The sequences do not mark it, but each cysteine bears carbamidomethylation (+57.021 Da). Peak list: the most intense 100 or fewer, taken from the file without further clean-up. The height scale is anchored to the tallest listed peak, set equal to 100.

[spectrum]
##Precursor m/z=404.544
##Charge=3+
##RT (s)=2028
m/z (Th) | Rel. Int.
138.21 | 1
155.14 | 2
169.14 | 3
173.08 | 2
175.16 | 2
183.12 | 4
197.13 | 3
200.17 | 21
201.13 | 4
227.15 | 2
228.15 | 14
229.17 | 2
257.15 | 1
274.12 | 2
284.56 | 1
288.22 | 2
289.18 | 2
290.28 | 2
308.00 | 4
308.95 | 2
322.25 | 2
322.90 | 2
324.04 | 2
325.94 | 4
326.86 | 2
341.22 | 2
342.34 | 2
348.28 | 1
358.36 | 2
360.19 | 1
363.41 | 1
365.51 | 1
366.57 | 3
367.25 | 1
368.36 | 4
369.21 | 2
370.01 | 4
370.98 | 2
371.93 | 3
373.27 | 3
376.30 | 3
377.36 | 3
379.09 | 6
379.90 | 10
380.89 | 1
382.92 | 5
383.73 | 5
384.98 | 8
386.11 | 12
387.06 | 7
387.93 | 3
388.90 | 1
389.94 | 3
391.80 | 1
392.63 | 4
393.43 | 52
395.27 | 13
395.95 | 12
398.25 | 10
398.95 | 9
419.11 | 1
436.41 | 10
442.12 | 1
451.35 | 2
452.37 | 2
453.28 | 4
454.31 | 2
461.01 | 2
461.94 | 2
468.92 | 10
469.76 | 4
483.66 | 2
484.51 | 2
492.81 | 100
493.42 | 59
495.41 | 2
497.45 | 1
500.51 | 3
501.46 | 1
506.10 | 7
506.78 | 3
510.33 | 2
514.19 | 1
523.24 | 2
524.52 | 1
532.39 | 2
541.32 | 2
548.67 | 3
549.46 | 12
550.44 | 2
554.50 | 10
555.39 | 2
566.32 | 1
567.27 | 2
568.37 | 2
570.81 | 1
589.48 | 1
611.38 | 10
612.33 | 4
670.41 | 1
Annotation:
a2: 200.17
b2: 228.15
y2: 290.28
parent-H2O 3+: 398.95
y6 2+: 436.41
y7 2+: 492.81
y8 2+: 549.46
Call: NLLRFDYDR - secure, 99%
PTMs: none | Molecular formula: C54H82N16O16 | Monoisotopic mass: 1210.6095 Da | Intensity explained: 29% | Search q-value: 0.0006 | Observed mass: 1210.610 Da

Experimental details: The sample: run type: standard; material: synthetic tryptic peptide pool. Data were collected with CID fragmentation on Orbitrap Fusion ETD. Fragment tolerance: 0.5 m/z. The peptides are synthetic standards.